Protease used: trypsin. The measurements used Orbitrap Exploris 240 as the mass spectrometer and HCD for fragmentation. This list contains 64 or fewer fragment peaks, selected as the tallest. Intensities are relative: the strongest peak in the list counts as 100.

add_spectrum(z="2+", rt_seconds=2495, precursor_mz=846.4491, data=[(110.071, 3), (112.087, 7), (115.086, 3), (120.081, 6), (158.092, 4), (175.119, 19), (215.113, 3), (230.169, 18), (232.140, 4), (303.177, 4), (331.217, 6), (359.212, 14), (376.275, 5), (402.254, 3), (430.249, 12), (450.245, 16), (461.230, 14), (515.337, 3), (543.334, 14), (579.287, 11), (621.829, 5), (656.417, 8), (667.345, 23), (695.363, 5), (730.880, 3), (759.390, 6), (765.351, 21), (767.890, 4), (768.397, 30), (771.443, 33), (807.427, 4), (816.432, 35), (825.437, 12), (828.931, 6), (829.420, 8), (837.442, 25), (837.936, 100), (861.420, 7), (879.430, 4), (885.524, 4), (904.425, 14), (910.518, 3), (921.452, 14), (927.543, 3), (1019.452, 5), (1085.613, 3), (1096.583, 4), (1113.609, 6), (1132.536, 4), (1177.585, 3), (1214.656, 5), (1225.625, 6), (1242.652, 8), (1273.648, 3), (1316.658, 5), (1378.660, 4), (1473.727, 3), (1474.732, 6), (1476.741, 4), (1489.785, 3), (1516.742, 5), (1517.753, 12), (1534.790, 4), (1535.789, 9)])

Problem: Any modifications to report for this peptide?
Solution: Yes, it has a TMT 6/10/11-plex tag on the N-terminus.

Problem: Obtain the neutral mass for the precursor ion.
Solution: Computed: 1690.884 Da. Method: (m/z − 1.00728) × 2.

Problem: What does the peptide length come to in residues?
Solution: Peptide length = 13 residues.

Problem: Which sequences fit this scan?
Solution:
1. (tmt)-EALIDRGEEFAGR 99%

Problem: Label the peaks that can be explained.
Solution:
m/z 112.087: imm(R-NH3)
m/z 120.081: imm(F)
m/z 158.092: y1-NH3
m/z 175.119: y1
m/z 215.113: y2-NH3
m/z 230.169: intact tag
m/z 232.140: y2
m/z 303.177: y3
m/z 331.217: a1
m/z 359.212: b1
m/z 402.254: a2
m/z 430.249: b2
m/z 450.245: y4
m/z 461.230: y8++
m/z 515.337: a3
m/z 543.334: b3
m/z 579.287: y5
m/z 621.829: b9++
m/z 656.417: b4
m/z 667.345: y12++
m/z 695.363: b10++
m/z 730.880: b11++
m/z 759.390: b12++
m/z 765.351: y7
m/z 771.443: b5
m/z 837.442: p-H2O++
m/z 837.936: p-NH3++
m/z 904.425: y8-NH3
m/z 910.518: b6-NH3
m/z 921.452: y8
m/z 927.543: b6
m/z 1019.452: y9-NH3
m/z 1085.613: a8
m/z 1096.583: b8-NH3
m/z 1113.609: b8
m/z 1132.536: y10-NH3
m/z 1214.656: a9
m/z 1225.625: b9-NH3
m/z 1242.652: b9
m/z 1316.658: y12-NH3

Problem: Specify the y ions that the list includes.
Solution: y1, y2, y3, y4, y5, y7, y8 and y12.